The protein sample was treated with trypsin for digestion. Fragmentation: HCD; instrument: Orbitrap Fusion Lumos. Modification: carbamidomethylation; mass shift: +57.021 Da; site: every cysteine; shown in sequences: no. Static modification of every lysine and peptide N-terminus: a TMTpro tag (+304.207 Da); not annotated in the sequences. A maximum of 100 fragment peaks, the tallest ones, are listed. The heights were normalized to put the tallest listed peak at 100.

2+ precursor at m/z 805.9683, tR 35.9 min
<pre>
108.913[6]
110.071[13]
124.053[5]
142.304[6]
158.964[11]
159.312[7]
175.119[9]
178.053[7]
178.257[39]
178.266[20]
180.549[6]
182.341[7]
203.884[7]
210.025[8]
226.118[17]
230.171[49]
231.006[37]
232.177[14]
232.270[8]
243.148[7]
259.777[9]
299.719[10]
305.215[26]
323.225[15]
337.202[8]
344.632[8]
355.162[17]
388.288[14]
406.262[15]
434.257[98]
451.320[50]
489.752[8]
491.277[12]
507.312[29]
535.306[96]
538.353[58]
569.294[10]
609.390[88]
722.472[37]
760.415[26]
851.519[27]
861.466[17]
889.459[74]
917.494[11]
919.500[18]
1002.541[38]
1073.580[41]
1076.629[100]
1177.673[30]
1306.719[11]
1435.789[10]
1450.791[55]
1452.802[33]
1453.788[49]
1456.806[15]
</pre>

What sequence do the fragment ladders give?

The 2+ precursor ion, m/z 805.9683, has neutral mass 1609.922 Da.

y series read C-terminus first; origin at water plus a proton (19.018):
y1 451.320: +432.302 = K(+304.21)
y2 538.353: +87.033 = S
y3 609.390: +71.037 = A
y4 722.472: +113.082 = L/I
y5 851.519: +129.047 = E
y7 1076.629: +225.110 = a gap, perhaps P + Q
y8 1177.673: +101.044 = T
The last y ion falls 433.26 short of MH+, which corresponds to E with the terminal +304.21

b series, N-terminal residue first, counted from a proton (1.007):
b1 434.257: +433.250 = E with the terminal +304.21
b2 535.306: +101.049 = T
b4 760.415: +225.109 = a gap, perhaps P + Q
b5 889.459: +129.044 = E
b6 1002.541: +113.082 = L/I
b7 1073.580: +71.039 = A
Remaining mass between the last b ion and MH+ - H2O: 519.34 = a gap, perhaps K(+304.21) + S

Result: ET[225.109]ELASK, incomplete where a mass is shown. L is written for L/I.

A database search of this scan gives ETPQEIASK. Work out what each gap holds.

PQ weighs 225.111, for the gap of 225.109.
Its calculated mass is 1609.917 Da, and the precursor gives 1609.922.

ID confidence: 99%
Peak annotations: y7 = 1076.629; b1 = 434.257; b2 = 535.306; y3 = 609.390; b5 = 889.459; y2 = 538.353; y1 = 451.320; b7 = 1073.580; b6 = 1002.541; y4 = 722.472; y8 = 1177.673; a2 = 507.312; y5 = 851.519; tag ion = 305.215; b4 = 760.415; a5 = 861.466; internal PQE = 355.162; internal PQ = 226.118; a1 = 406.262